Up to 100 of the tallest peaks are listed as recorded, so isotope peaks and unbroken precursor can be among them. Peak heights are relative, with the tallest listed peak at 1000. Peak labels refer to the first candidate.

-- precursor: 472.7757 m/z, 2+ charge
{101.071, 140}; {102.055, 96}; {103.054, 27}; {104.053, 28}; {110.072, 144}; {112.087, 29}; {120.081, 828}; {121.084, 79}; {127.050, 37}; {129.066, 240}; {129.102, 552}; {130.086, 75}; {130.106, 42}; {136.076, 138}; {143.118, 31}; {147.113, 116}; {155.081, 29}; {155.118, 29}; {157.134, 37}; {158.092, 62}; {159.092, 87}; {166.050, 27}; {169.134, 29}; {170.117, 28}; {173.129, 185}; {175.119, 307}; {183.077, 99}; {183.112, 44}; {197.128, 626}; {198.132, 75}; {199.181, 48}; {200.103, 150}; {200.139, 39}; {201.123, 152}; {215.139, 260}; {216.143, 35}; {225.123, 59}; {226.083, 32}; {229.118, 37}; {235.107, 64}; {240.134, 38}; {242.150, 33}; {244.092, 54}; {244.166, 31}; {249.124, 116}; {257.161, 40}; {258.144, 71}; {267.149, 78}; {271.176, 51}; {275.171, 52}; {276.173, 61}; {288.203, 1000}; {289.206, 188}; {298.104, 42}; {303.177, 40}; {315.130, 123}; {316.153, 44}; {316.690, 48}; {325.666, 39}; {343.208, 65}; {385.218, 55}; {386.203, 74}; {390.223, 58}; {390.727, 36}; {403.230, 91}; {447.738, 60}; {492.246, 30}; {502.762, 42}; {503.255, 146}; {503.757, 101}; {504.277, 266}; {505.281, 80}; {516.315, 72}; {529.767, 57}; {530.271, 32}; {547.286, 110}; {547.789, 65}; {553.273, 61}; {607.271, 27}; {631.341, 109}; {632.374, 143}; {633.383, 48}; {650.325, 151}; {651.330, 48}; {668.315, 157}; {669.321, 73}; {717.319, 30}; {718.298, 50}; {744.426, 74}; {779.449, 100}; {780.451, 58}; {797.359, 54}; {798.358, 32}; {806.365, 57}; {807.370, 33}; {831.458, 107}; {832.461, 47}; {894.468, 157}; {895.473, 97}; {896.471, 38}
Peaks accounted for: y1 +K at 147.113, y2 +Q at 275.171, y3 +Q at 403.230, y4 +L at 516.315, y5 +D at 631.341, y6 +L at 744.426, y7 +S at 831.458, b2 +LS at 201.123, y1-18 at 129.102, y1-17 at 130.086, y2-18 at 257.161, y2-17 at 258.144, y3-18 at 385.218, y3-17 at 386.203, b2-18 at 183.112, a2 at 173.129, Q immonium at 101.071, y1-18 isotope at 130.106, y7 isotope at 832.461
Top hit: LSLDLQQK
Certainty: possible
Next best: LSLDIQQK, possible
Leucine and isoleucine cannot be told apart here.

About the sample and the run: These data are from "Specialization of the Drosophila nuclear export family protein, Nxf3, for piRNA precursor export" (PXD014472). Taxonomy: Drosophila melanogaster. Conditions of this sample: strain: w1118; material: ovary; genotype: wild type (control); time: 3-5 days old; treatment: Nxf3 immunoprecipitation; extract: anti-Nxf3 immunoprecipitate, on-bead trypsin digest. Digested with trypsin. Peptides were fragmented with HCD and the spectra were recorded on Q Exactive HF.